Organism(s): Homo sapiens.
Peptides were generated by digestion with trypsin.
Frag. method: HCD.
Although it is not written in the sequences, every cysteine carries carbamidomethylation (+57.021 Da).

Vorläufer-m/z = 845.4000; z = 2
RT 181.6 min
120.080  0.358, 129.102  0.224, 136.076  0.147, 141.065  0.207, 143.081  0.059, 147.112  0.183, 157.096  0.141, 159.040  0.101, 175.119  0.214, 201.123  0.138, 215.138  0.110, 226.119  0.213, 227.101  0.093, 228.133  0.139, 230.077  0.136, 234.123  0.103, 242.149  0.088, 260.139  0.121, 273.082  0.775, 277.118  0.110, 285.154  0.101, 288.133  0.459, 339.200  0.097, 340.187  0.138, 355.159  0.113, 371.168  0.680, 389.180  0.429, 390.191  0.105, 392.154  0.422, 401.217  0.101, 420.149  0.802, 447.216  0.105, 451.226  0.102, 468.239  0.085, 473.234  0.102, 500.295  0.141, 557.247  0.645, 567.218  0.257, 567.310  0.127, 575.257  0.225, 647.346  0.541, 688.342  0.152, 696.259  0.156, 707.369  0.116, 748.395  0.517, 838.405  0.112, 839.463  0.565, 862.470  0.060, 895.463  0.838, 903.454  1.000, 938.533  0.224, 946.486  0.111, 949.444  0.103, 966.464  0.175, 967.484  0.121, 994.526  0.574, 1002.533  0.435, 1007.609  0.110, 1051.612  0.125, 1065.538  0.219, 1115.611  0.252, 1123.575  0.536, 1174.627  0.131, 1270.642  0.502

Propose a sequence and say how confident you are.
(carb)-DNFFEVFTPVFER
Conf.: good
Other possibilities: none

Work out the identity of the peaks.
- 120.080: Imm-F
- 159.040: b1
- 175.119: y1
- 273.082: b2
- 277.118: internal FE
- 392.154: a3
- 420.149: b3
- 451.226: y3
- 473.234: internal PVFE
- 567.218: b4
- 647.346: y5
- 696.259: b5
- 748.395: y6
- 895.463: y7
- 994.526: y8
- 1123.575: y9
- 1270.642: y10

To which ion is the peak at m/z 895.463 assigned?
At m/z 895.463 the ion is y7, which denotes the last 7 residues (FTPVFER), charge 1+.

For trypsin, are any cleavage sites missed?
None.

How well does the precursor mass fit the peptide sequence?
Error in ppm: +1.2 (calculated m/z 845.3990).